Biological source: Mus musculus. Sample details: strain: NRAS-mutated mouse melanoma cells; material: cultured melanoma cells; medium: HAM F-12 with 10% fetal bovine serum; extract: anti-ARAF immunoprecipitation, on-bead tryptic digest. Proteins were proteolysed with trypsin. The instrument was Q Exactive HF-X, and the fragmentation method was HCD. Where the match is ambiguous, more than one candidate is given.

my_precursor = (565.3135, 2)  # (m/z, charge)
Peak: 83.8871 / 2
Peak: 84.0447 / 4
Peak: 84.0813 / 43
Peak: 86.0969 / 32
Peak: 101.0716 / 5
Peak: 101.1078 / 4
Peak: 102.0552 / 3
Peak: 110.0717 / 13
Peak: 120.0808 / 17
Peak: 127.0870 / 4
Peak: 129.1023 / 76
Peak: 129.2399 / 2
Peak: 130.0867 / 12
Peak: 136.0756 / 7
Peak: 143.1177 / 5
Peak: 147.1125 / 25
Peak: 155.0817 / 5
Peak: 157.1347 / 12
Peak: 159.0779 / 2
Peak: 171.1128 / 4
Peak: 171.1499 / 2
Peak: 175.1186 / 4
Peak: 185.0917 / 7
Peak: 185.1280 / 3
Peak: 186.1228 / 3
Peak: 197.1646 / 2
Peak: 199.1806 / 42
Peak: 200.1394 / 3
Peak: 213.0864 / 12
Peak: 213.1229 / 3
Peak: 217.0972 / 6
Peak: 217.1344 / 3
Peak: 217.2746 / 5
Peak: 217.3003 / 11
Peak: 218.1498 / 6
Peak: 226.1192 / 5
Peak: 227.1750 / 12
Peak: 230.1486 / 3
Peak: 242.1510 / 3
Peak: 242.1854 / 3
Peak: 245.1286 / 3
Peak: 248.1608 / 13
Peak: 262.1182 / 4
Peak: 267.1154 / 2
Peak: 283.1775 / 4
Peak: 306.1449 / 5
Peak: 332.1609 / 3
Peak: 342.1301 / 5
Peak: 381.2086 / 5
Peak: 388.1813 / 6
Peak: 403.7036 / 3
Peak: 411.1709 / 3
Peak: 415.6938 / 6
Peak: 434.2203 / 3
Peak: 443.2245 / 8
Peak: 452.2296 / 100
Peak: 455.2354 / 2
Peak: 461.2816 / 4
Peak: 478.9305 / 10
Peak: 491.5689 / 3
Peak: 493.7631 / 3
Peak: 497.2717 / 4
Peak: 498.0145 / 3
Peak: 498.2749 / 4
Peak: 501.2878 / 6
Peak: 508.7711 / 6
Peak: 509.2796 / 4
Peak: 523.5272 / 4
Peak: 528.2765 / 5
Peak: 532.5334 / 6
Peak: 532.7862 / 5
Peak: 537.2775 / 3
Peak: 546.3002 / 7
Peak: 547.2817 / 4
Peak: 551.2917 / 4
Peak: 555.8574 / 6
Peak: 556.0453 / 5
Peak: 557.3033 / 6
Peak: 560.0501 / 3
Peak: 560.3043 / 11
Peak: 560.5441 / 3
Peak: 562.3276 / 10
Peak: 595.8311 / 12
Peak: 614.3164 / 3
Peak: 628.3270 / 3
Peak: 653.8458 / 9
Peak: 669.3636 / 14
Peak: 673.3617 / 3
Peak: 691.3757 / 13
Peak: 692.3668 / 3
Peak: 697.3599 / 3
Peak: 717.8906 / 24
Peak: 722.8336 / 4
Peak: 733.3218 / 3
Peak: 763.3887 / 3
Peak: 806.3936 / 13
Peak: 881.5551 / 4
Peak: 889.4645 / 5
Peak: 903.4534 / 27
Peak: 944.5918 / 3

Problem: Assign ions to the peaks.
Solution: y1 = 147.1125, y2 = 248.1608, y4 = 461.2816, y5 = 562.3276, y6 = 691.3757, y7 = 806.3936, y7^2 = 403.7036, y8 = 903.4534, y8^2 = 452.2296, y9^2 = 508.7711, b2 = 227.1750, y1-H2O = 129.1023, y1-NH3 = 130.0867, y2-H2O = 230.1486, y6-H2O = 673.3617, y8-H2O^2 = 443.2245, a2 = 199.1806, internal PDE = 342.1301, E-H2O immonium = 84.0447, K-NH3 immonium = 84.0813, L/I immonium = 86.0969, K immonium = 101.1078, E immonium = 102.0552

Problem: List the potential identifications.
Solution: LLPDETGRTK [secure, 99%]